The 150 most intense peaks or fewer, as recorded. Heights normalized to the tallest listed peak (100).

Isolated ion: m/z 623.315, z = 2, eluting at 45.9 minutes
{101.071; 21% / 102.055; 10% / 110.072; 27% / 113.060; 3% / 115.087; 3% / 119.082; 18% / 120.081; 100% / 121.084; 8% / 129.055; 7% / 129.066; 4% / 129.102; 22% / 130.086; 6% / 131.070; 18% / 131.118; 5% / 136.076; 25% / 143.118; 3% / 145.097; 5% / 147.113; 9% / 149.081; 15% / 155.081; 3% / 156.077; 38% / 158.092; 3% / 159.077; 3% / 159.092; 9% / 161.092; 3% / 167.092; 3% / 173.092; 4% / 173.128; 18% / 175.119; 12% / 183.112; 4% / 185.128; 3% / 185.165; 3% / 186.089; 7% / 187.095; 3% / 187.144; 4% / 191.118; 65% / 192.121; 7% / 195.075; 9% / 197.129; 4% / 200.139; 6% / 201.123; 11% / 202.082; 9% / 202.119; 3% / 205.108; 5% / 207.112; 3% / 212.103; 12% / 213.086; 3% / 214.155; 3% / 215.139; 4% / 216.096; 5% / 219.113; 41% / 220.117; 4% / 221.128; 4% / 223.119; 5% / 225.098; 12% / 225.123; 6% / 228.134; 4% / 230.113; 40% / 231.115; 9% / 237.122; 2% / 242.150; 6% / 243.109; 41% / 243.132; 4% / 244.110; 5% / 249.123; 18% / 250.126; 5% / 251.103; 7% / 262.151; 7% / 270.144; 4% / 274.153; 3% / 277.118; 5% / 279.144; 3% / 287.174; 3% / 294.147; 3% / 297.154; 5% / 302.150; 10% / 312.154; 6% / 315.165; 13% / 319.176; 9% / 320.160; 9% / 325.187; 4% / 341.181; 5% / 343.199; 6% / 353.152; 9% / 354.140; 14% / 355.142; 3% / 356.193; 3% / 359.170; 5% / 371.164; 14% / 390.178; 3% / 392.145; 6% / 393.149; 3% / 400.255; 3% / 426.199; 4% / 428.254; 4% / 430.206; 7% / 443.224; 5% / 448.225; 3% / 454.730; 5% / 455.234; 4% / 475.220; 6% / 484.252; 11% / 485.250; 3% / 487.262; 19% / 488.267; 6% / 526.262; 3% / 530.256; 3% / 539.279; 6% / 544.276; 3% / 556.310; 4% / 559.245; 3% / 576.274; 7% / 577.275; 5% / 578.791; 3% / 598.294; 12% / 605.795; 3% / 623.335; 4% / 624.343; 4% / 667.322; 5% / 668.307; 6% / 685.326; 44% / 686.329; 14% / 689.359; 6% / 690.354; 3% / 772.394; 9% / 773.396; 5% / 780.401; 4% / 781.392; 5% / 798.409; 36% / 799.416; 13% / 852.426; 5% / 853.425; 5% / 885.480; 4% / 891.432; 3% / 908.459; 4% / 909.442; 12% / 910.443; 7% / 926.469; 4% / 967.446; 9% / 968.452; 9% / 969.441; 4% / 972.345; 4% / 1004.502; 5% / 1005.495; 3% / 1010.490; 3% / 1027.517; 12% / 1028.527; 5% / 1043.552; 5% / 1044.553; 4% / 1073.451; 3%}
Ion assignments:
156.077  y1 +H
243.109  y2 +S
371.164  y3 +Q
484.252  y4 +L
598.294  y5 +N
685.326  y6 +S
798.409  y7 +L
926.469  y8 +Q
1027.517  y9 +T
219.113  b2 +AF
320.160  b3 +T
225.098  y2-H2O
353.152  y3-H2O
354.140  y3-NH3
667.322  y6-H2O
780.401  y7-H2O
908.459  y8-H2O
909.442  y8-NH3
454.730  y8-H2O²⁺
1010.490  y9-NH3
578.791  y10-H2O²⁺
302.150  b3-H2O
430.206  b4-H2O
544.276  b5-NH3
191.118  a2
173.128  int LS-CO
183.112  int LS-H2O
200.139  int NL-CO
201.123  int LS
202.082  int SN
202.119  int TQ-CO
212.103  int TQ-H2O
214.155  int QL-CO
216.096  int QS
221.128  int FT-CO
228.134  int NL
230.113  int TQ
231.115  int FT-H2O
242.150  int QL
249.123  int FT
297.154  int LSN-H2O
315.165  int LSN
325.187  int TQL-H2O
343.199  int TQL
356.193  int NLQ
443.224  int QLSN
101.071  Imm-Q
110.072  Imm-H
120.081  Imm-F
121.084  Imm-F isotope
192.121  a2 isotope
220.117  b2 isotope
244.110  y2 isotope
250.126  int FT isotope
355.142  y3-NH3 isotope
455.234  y8-H2O²⁺ isotope
485.250  y4 isotope
686.329  y6 isotope
799.416  y7 isotope
910.443  y8-NH3 isotope
1028.527  y9 isotope
Suggested sequence: AFTQLSNLQSH
How sure: 99%
Mods: none; Intensity explained: 62%; Backbone bonds with an ion: 9 of 10; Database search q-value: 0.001; Peptide ends: one end was not made by the enzyme; Residues the ladder does not order: A1-F2

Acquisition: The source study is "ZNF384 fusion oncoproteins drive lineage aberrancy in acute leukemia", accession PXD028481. Species sampled: Homo sapiens. Sample conditions: extract: RIME chromatin immunoprecipitation. Enzymatic digestion was performed using trypsin. Fragmentation was carried out by HCD, with Q Exactive as the instrument.